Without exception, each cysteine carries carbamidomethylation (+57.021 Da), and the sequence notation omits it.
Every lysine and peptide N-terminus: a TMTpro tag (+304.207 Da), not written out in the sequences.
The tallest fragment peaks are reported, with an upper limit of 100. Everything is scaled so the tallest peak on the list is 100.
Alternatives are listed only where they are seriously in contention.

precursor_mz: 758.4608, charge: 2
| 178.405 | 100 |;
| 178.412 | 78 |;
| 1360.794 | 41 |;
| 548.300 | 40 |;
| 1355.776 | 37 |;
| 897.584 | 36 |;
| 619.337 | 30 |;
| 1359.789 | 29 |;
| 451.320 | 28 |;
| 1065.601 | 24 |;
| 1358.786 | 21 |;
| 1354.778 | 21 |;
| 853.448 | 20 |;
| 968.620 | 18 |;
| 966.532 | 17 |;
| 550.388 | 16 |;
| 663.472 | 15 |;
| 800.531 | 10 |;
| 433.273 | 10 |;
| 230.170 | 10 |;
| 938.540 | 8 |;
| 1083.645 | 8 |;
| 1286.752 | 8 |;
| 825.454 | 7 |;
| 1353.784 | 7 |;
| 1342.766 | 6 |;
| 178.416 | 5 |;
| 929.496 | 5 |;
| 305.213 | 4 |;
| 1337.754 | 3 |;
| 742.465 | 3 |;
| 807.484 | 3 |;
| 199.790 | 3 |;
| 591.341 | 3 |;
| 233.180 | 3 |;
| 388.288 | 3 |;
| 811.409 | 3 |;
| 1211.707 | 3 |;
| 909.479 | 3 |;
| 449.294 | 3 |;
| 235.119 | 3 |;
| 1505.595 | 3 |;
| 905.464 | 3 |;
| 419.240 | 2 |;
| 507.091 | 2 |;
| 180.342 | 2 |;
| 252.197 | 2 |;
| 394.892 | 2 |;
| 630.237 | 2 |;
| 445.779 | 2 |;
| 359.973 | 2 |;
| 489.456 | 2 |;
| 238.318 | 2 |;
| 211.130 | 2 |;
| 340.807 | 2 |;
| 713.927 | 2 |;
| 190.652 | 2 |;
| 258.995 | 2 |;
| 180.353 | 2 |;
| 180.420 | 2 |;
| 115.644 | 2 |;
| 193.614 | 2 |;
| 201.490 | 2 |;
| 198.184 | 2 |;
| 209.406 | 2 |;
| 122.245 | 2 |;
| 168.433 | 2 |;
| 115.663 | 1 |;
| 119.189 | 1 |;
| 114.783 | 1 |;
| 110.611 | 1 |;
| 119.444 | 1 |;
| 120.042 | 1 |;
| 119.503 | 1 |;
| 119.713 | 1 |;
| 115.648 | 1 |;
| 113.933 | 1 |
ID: QDAPHLVK - near certain
Error: +0.3 ppm
Matched intensity: 40%
Bonds covered: 7 of 7
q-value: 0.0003
Precursor neutral mass: 1514.907 Da
Order not fixed by the main ion series: none
Annotation: cleaved tag 305.213, int APHL 419.240, b1 433.273, y5++ 449.294, y1 451.320, b2 548.300, y2 550.388, a3 591.341, b3 619.337, y3 663.472, y4 800.531, a5 825.454, b5 853.448, y5 897.584, a6 938.540, b6 966.532, y6 968.620, b7 1065.601, y7 1083.645

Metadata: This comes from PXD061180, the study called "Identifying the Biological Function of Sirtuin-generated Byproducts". Source organism: Homo sapiens. Experimental condition: strain: HCT116; material: cell lysate; extract: soluble fraction after 48-58 °C heat gradient; multiplexed treatments: water control, O-acetyl-ADP-ribose, ADP-ribose, nicotinamide, NAD, AMP (1 mM each). The proteins were cleaved with trypsin. Instrument = Orbitrap Fusion Lumos; fragmentation = HCD.